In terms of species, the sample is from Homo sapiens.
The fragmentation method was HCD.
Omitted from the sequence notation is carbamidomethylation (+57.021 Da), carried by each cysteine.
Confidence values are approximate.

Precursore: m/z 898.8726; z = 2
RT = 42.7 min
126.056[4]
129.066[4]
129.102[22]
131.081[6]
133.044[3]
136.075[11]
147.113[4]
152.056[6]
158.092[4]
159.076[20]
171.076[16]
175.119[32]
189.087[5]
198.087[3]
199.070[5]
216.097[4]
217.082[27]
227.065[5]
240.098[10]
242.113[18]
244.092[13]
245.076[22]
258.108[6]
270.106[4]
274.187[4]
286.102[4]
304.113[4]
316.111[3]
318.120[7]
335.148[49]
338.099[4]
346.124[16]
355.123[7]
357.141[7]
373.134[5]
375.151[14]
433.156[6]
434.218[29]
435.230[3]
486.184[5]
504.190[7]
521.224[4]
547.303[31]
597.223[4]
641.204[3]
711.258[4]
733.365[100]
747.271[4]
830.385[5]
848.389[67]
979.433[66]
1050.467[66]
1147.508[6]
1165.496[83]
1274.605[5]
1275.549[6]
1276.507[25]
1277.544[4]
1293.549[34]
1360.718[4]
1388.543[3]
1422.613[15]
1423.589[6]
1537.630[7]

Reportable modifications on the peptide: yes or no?
The answer is no.

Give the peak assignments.
131.08 (a2) | 133.04 (C(cam) immonium) | 158.09 (y1-NH3) | 159.08 (b2) | 171.08 (int. ST-H2O) | 175.12 (y1) | 189.09 (int. ST) | 199.07 (int. TD-H2O) | 216.10 (int. QD-CO) | 217.08 (int. TD) | 227.07 (int. DE-H2O) | 240.10 (int. EQ-H2O) | 242.11 (b3-H2O) | 244.09 (int. QD) | 245.08 (int. DE) | 258.11 (int. EQ) | 286.10 (int. STD-H2O) | 304.11 (int. STD) | 318.12 (y2-NH3) | 335.15 (y2) | 346.12 (int. TDE) | 355.12 (int. DEQ-H2O) | 357.14 (b4-H2O) | 373.13 (int. DEQ) | 375.15 (b4) | 433.16 (int. STDE) | 434.22 (y3) | 486.18 (b5-H2O) | 504.19 (b5) | 547.30 (y4) | 733.37 (y6) | 747.27 (b7) | 830.39 (y7-H2O) | 848.39 (y7) | 979.43 (y8) | 1050.47 (y9) | 1165.50 (y10) | 1275.55 (y11-H2O) | 1293.55 (y11) | 1422.61 (y12) | 1537.63 (y13)

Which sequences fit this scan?
* ASTDEQDAMDGELVCR: very high, 99%

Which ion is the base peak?
mz=733.365; ion=y6; description=the last 6 residues (GELVCR), charge 1+

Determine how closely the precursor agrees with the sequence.
Theory gives m/z 898.8749; the error is then -2.6 ppm.